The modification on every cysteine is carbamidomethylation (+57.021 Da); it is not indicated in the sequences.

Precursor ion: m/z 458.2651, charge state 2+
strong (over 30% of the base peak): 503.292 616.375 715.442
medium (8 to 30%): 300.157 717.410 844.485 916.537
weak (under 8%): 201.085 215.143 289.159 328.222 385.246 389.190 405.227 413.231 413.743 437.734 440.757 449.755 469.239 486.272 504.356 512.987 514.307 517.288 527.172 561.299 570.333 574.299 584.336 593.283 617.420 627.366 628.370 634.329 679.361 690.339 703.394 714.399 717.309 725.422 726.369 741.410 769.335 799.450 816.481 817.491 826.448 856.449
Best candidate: AEVLK[hydroxyisobutyryl]NR (80%) / AEVIK[hydroxyisobutyryl]NR (10%)
The sequence fits with Ile and with Leu.
Measured neutral mass: 914.516 Da
Explained peaks (top candidate):
201.085	b2
289.159	y2
300.157	b3
328.222	internal-LK[hydroxyisobutyryl]
385.246	a4
413.231	b4
413.743	y6-H2O 2+
449.755	precursor-NH3 2+
486.272	y3-NH3
503.292	y3
616.375	y4
627.366	b5
715.442	y5
741.410	b6
844.485	y6

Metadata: The material is from Mus musculus. Sample conditions: material: kidney. Peptides were produced with trypsin as the protease. Run on timsTOF Pro. Peaks come from MaxQuant's processed lists, in which most multiply charged fragments are given as 1+.